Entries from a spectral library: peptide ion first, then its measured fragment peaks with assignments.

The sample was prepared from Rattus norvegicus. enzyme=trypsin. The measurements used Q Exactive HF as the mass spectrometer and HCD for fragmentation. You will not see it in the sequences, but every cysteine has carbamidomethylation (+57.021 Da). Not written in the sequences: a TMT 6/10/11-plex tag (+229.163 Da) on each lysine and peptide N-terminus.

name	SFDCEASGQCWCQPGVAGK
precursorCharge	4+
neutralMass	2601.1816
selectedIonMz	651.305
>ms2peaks
101.0714,0.20(immonium Q) 102.0555,0.23(immonium E) 104.0532,0.10
110.0717,0.71 120.0812,0.37(immonium F) 133.0433,0.22(immonium C(cam))
136.0760,0.23 155.0815,0.18 159.0916,0.24(immonium W)
166.0869,0.11 175.1194,0.20 216.8475,0.12
230.1707,0.75(whole tag) 248.1811,0.60 254.1500,0.11(internal-PGV)
283.1297,0.10 289.0959,0.13 347.1180,0.11
376.2763,0.79(y1) 379.2433,0.18(y6++) 433.2981,0.73(y2)
447.3136,0.12 465.7869,0.28 472.7679,0.29
504.3355,1.00(y3) 529.3083,0.12 539.3444,0.12
564.8276,0.11 565.3064,0.10 566.3174,0.31
571.8577,0.22 572.3568,0.23 579.2985,0.38(b3)
588.3524,0.17 589.7961,0.10 603.4112,0.11(y4)
615.8502,0.14 636.3325,0.13 640.3946,0.11
642.3608,0.11 645.0742,0.23 645.4000,0.39
646.0498,0.13 646.3741,0.12 648.3178,0.17
660.4323,0.15(y5) 678.9139,0.10 679.4124,0.28
697.3799,0.19 739.3268,0.18(b4) 757.4788,0.62(y6)
758.4984,0.20 778.9120,0.35 826.4606,0.13
861.5302,0.13 868.3659,0.32(b5) 871.9625,0.13
896.5508,0.11 897.0414,0.39 897.5378,0.79
899.5298,0.27 939.4058,0.22(b6) 1026.4524,0.11(b7)
1211.5253,0.10(b9)
Estimated probability: 0.99